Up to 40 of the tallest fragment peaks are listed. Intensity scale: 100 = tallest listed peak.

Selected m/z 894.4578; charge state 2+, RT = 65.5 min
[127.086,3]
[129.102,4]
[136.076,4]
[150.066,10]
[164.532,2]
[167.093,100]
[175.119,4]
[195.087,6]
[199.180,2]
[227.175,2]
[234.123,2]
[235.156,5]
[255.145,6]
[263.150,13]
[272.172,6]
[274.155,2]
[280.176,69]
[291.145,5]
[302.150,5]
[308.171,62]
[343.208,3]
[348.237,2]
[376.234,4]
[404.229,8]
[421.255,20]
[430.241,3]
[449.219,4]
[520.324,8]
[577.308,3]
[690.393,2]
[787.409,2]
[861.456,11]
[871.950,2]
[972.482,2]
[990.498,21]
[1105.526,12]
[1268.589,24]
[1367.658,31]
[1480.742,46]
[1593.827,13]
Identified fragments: y(1) (175.119); y(2) (272.172); y(3) (343.208); y(4) (430.241); y(5) (577.308); y(6) (690.393); y(8) (861.456); y(9) (990.498); y(10) (1105.526); y(11) (1268.589); y(12) (1367.658); y(13) (1480.742); y(14) (1593.827); b(1) (195.087); b(2) (308.171); b(3) (421.255); b(4) (520.324); y(2)-NH3 (255.145); y(7)-NH3 (787.409); y(9)-H2O (972.482); a(1) (167.093); a(2) (280.176); internal-LI-CO (199.180); internal-LI (227.175); immonium Y (136.076)
Peptide: [Carbamidomethyl]-HLIVYDEGNLFSAPR
Certainty: 0.65
Close rivals: H[Carbamidomethyl]LIVYDEGNLFSAPR 0.25
From protein: 3-mercaptopyruvate sulfurtransferase (sseA, P58388)
Taxon: Escherichia coli
Neutral mass: 1786.901 Da

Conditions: Species: Escherichia coli. Enzyme: trypsin. Fragment spectra were generated by HCD and measured on Q Exactive.